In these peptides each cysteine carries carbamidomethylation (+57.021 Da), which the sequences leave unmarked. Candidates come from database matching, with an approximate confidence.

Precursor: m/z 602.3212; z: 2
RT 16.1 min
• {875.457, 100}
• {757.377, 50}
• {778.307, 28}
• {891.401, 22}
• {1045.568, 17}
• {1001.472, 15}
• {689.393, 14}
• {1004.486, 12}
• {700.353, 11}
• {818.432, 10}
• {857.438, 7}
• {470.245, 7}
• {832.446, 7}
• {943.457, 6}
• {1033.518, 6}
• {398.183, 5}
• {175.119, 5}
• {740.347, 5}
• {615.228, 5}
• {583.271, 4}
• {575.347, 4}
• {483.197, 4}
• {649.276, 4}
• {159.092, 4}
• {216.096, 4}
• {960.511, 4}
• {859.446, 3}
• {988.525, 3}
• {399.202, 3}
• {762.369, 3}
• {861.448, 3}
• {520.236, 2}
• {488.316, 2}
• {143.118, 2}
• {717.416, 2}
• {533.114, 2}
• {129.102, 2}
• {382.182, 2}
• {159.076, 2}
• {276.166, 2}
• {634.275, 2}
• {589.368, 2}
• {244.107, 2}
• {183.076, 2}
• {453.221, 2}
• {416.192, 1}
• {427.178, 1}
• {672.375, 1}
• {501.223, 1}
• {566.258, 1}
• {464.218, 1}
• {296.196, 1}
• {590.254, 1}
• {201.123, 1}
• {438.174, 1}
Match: SAGIGENSSIIR, probability 99%
Modified residues: none; Molecular formula: C49H86N16O19; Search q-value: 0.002; Neutral mass: 1202.628 Da; Termini: one end was not made by the enzyme; Stretches of unproven order: S1-A2, S9-I11
Peak labels: 159.076: b2, 175.119: y1, 201.123: int(SI), 216.096: b3, 488.316: y4, 575.347: y5, 672.375: y6-NH3, 689.393: y6, 818.432: y7, 857.438: y8-H2O, 875.457: y8, 988.525: y9, 1045.568: y10

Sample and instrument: The material is from Polytomella sp. SAG 198.80. Experimental condition: strain: SAG 198.80; material: cells; medium: HBP medium with butyrate (1 gC/L); time: exponential growth phase. Digestion was done with trypsin. The measurements were made on Q Exactive HF.